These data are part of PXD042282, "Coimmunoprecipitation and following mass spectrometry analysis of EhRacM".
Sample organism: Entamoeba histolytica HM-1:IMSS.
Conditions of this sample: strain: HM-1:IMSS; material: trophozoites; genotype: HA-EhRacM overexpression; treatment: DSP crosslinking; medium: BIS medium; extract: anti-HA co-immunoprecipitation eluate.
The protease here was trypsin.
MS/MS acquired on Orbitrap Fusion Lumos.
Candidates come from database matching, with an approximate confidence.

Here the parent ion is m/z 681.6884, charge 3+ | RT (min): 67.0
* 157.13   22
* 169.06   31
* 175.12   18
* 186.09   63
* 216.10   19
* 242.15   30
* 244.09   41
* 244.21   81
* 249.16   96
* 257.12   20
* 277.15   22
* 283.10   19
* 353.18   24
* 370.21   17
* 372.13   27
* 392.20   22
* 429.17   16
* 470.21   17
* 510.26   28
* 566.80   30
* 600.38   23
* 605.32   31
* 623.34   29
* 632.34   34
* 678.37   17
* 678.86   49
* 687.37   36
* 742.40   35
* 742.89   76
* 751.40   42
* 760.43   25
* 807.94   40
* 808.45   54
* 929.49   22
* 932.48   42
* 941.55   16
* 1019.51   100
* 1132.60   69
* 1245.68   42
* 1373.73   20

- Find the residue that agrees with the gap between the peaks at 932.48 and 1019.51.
  Gap 87.03: serine (S), residue mass 87.03.

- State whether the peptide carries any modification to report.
  No reportable modification.

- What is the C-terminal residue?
  R, that is, arginine.

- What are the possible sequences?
  ANNELQQLLSGDKTELNR
How sure: firm
Other contenders: none

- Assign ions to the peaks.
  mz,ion
169.06,b2-NH3
175.12,y1
186.09,b2
216.10,int. NE-CO
242.15,int. LQ
244.09,int. NE
257.12,int. QQ
283.10,b3-NH3
370.21,int. LQQ
429.17,b4
510.26,y9²⁺
566.80,y10²⁺
623.34,y11²⁺
632.34,y5
678.37,y12-H2O²⁺
678.86,y12-NH3²⁺
687.37,y12²⁺
742.40,y13-H2O²⁺
742.89,y13-NH3²⁺
751.40,y13²⁺
760.43,y6
807.94,y14²⁺
808.45,y14²⁺ 13C
929.49,y16²⁺
932.48,y8
1019.51,y9
1132.60,y10
1245.68,y11
1373.73,y12

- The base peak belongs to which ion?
  The peak at m/z 1019.51 is the ion y9, which here means the last 9 residues (SGDKTELNR), charge 1+.

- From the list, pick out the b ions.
  b2 and b4.

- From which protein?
  Calcium-regulated actin-bundling protein C-terminal domain-containing protein (EHI_189930, C4M711), residues 156 to 173.

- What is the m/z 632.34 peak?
  m/z 632.34, ion y5, the last 5 residues (TELNR), charge 1+.